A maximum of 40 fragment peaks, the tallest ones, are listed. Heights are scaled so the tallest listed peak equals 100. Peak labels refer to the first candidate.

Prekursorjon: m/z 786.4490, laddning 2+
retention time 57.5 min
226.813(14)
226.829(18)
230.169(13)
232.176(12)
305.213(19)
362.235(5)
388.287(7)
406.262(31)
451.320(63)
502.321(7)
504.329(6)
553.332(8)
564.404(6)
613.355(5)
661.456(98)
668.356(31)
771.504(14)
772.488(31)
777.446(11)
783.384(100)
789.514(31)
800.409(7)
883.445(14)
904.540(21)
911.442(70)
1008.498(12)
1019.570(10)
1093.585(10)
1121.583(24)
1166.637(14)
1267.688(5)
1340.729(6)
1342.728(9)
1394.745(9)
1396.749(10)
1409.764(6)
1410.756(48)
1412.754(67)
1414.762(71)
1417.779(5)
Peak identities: 451.320: y1, 564.404: y2, 661.456: y3, 789.514: y4, 904.540: y5, 1019.570: y6, 1166.637: y7, 406.262: b1, 553.332: b2, 668.356: b3, 783.384: b4, 911.442: b5, 1008.498: b6, 1121.583: b7, 771.504: y4-H2O, 772.488: y4-NH3, 883.445: a5, 1093.585: a7, 777.446: precursor-H2O 2+, 305.213: tag ion
Plausible peptides: {"[TMTpro]-TFDDQPIK[TMTpro]": "near certain, 99%"}
PTMs: a TMTpro tag on the N-terminus and a TMTpro tag on K8
Elemental formula: C59[13C]14H116N12[15N]4O21
Theoretical neutral mass: 1570.8852 Da
Matched intensity: 65%
Bond coverage: 7 of 7
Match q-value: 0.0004
Protein match: Uncharacterized protein (Bd2683, Q6MJT5)
Protein's organism: Bdellovibrio bacteriovorus
Precursor neutral mass: 1570.883 Da
Order not shown by the fragments: none

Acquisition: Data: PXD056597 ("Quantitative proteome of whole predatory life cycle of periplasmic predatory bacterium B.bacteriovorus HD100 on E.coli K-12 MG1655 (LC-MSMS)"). The sample was taken from Bdellovibrio bacteriovorus HD100. Sample details: strain: HD100 and K-12 MG1655; material: cell pellet; genotype: wild type; medium: Ca/HEPES buffer. Proteins were subjected to digestion with trypsin. Instrument | Orbitrap Fusion Lumos.